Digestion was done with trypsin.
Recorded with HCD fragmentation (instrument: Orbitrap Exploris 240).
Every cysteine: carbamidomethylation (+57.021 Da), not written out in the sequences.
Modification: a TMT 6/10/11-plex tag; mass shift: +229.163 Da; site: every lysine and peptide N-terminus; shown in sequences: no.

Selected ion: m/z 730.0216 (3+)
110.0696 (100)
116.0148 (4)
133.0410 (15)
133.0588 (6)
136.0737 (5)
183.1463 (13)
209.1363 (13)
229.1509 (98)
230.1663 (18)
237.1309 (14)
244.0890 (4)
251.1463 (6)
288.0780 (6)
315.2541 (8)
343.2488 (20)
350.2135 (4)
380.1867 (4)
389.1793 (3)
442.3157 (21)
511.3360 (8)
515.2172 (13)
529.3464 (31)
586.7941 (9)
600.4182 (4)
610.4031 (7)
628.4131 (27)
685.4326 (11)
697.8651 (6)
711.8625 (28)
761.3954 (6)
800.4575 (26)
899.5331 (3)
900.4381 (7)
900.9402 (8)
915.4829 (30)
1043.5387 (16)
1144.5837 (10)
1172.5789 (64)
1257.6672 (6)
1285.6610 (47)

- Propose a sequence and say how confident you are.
  IVSVGDDQEIHVYDCPI
Match probability: 0.99
Other possibilities: none close

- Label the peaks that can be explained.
  immonium H 110.07; immonium C(cam) 133.04; immonium Y 136.07; int HV-CO 209.14; y2 229.15; whole tag 230.17; int HV 237.13; int DQ 244.09; int IH 251.15; int GDD 288.08; a1 315.25; b1 343.25; int IHV 350.21; int EIH 380.19; y3 389.18; b2 442.32; b3-H2O 511.34; int HVYD 515.22; b3 529.35; a4 600.42; b4-H2O 610.40; b4 628.41; b5 685.43; b11²⁺ 711.86; b12²⁺ 761.40; b6 800.46; b14²⁺ 900.44; b14²⁺+i 900.94; b7 915.48; b8 1043.54; a9 1144.58; b9 1172.58; a10 1257.67; b10 1285.66